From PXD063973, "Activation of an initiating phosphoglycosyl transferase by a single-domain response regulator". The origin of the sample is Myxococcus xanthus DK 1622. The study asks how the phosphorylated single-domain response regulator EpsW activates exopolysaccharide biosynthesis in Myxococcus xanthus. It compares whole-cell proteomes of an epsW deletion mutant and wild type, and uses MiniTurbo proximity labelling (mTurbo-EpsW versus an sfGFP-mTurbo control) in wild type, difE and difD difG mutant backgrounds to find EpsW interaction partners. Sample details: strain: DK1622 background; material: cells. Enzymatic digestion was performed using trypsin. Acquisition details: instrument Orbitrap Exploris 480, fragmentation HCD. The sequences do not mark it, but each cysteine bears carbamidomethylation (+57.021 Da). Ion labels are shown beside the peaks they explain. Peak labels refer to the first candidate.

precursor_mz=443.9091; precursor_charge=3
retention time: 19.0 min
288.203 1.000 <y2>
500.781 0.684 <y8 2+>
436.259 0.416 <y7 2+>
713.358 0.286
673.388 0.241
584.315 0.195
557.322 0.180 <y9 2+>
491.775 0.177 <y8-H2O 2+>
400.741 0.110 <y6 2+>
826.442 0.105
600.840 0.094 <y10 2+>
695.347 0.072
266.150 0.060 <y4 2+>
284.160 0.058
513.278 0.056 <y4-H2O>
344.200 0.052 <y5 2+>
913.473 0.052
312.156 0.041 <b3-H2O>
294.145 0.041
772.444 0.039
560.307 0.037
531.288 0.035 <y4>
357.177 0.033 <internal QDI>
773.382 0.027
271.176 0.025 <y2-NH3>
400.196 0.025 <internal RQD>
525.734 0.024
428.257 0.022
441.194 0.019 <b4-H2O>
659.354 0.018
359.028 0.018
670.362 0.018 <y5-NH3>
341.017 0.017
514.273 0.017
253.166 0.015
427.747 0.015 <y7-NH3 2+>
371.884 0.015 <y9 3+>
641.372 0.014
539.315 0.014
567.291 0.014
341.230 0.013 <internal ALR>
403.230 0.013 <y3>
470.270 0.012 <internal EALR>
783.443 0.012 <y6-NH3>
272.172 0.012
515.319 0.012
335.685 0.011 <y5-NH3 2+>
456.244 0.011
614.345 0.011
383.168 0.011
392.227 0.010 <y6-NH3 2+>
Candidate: ESIEALRQDIR, 0.99
Calculated mass: 1328.7048 Da; Mass error: +0.5 ppm; Intensity explained: 69%; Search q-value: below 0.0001; Organism: Myxococcus xanthus; Precursor neutral mass: 1328.705 Da; Order not shown by the fragments: I10-R11